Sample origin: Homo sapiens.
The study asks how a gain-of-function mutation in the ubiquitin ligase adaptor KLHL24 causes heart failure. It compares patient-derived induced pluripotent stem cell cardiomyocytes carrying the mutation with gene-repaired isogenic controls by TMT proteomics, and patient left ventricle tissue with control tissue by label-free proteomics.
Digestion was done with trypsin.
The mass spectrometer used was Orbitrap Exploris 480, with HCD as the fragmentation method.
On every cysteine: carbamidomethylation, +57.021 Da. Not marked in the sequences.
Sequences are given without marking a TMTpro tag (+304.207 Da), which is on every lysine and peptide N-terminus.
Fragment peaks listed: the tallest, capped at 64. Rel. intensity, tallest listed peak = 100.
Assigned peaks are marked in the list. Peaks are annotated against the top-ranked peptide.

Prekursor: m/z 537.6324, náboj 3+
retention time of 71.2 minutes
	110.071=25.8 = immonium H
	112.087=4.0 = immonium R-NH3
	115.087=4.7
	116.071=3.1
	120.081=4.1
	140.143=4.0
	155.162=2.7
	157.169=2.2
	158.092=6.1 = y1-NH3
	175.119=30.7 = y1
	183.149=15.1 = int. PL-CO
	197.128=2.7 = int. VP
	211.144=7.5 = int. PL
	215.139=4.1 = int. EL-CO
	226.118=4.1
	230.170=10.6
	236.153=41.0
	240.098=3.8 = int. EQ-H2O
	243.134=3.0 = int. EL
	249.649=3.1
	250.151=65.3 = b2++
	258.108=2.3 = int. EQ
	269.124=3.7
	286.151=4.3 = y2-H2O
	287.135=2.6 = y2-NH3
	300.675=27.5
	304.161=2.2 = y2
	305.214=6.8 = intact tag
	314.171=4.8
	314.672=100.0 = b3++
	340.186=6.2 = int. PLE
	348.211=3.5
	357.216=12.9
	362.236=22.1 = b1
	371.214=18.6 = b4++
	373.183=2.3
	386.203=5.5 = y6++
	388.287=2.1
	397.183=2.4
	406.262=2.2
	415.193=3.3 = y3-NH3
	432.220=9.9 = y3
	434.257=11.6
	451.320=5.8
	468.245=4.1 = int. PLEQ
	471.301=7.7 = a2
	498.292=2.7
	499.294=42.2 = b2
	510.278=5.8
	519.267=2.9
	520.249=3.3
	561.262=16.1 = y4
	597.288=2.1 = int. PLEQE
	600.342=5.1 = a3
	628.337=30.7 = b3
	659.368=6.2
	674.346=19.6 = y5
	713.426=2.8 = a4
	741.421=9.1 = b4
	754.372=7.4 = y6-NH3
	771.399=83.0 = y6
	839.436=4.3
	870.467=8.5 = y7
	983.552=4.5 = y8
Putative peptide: GHELVPLEQER
Probability: 99%
Modified residues: only the fixed ones | Mass error: +0.3 ppm | Cleavages seen: 10 of 10 | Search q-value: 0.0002 | Taxon: Homo sapiens | Precursor neutral mass: 1609.875 Da